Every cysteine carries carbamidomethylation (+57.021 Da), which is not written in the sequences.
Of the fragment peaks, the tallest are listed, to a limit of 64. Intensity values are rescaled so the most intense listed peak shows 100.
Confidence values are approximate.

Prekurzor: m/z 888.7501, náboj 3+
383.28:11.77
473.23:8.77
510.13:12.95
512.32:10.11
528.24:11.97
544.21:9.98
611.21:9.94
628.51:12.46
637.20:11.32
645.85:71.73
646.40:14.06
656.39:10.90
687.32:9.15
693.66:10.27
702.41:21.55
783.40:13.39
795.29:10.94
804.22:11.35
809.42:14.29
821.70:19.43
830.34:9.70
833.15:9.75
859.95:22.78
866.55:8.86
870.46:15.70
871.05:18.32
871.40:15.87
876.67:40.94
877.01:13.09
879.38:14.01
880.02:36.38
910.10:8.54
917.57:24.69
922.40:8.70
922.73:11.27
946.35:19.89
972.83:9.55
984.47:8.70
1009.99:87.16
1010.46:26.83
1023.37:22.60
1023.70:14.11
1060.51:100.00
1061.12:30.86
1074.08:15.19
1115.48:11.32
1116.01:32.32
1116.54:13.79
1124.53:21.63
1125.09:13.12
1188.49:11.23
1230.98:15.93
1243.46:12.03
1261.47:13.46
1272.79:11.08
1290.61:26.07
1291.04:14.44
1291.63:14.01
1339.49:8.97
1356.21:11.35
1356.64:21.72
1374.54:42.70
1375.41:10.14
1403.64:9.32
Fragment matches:
| m/z | ion |
|---|---|
| 1060.51 | y21^2 |
| 1009.99 | y20^2 |
| 645.85 | y13^2 |
| 1374.54 | b14 |
| 1061.12 | b21^2 |
| 1290.61 | y13 |
| 917.57 | y18^2 |
| 859.95 | y17^2 |
| 1023.37 | y10 |
| 1124.53 | y22^2 |
| 702.41 | y14^2 |
| 946.35 | b10 |
| 821.70 | b17^2 or y24^3 |
| 1230.98 | b25^2 |
| 809.42 | y8 |
| 1261.47 | b13 |
| 1243.46 | b13-H2O |
| 528.24 | b6-NH3 |
| 1115.48 | b12-NH3 or y22-H2O^2 |
| 1188.49 | y23^2 |
| 795.29 | y16^2 |
| 1375.41 | b14 M+1 |
| 544.21 | y6 |
| 1403.64 | y14 |
| 473.23 | y5 |
| 922.40 | y9 |
First choice: GSGSQQTGQDEGELPGLTIHQAGPDGK [high]
Formula: C109H174N34O44
Theoretical neutral mass: 2663.2423 Da
Mass error: -5.2 ppm
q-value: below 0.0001
Protein: Alpha-1,6-mannosyl-glycoprotein 6-beta-N-acetylglucosaminyltransferase (AB1Y20_018013, A0AB34JMU1)
Position in protein: 571-597
Species: Prymnesium parvum
Measured neutral mass: 2663.228 Da
Order not shown by the fragments: G1-S4, G8-Q9, G12-E13, P15-L17, H20-Q21, G23-D25, G26-K27

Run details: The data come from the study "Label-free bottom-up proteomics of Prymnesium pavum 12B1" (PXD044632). Material from Prymnesium parvum was analysed. Conditions of this sample: strain: 12B1; material: lyophilized cell pellet; extract: tryptic peptides (urea/SDS lysate). Peptides were produced with trypsin as the protease. Acquisition: CID on Orbitrap Fusion. Fragments were measured at unit resolution, so match them within 0.5 m/z.